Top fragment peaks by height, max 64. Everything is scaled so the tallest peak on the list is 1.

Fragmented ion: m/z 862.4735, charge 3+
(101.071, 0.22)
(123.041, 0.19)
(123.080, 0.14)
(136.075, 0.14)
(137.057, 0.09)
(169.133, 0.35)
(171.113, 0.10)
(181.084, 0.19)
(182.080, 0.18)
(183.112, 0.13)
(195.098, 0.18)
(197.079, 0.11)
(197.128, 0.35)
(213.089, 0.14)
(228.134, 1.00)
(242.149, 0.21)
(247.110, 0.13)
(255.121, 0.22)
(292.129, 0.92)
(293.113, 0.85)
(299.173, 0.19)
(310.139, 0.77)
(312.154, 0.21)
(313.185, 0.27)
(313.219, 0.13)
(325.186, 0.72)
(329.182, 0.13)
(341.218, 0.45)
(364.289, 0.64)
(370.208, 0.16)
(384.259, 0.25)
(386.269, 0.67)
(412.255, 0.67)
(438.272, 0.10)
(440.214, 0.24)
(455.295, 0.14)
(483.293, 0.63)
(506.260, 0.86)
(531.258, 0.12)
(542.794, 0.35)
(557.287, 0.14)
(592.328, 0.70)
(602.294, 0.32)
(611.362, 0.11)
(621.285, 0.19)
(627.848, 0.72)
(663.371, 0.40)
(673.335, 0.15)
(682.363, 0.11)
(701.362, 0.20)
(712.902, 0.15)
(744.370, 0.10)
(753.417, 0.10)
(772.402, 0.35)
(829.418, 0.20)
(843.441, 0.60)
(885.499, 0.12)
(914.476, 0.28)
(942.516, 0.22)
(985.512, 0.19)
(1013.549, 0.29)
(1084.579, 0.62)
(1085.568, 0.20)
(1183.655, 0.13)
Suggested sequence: GAVLAAGAM[+15.9949]ALAAVAAVVAGSLLDPVQY - 99%
Theoretical neutral mass: 2584.3935 Da | Mass error: +2.0 ppm | Explained intensity: 53% | From protein: Uncharacterized protein (PTTT1_LOCUS19524, A0A8J9TKH5) | Precursor neutral mass: 2584.399 Da
Fragment ions: b3 228.134 | y2-18 292.129 | y4 506.260 | y2-17 293.113 | y2 310.139 | int PVQ 325.186 | b5 412.255 | b6 483.293 | b13 1084.579 | b4 341.218 | b12 1013.549 | int LAAG 313.185 | a5 384.259 | int DPVQ 440.214 | a2 101.071 | b11 942.516 | int DPV 312.154 | int AAV 242.149 | b10 829.418 | y5 621.285 | y1 182.080 | immonium Y 136.075 | a6 455.295 | b14 1183.655 | int AGSL 329.182 | b8 611.362

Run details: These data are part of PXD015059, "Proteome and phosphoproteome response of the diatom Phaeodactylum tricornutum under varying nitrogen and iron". The origin of the sample is Phaeodactylum tricornutum. Conditions of this sample: material: cells. The digesting enzyme was trypsin. Mass spectrometer: LTQ Orbitrap Velos.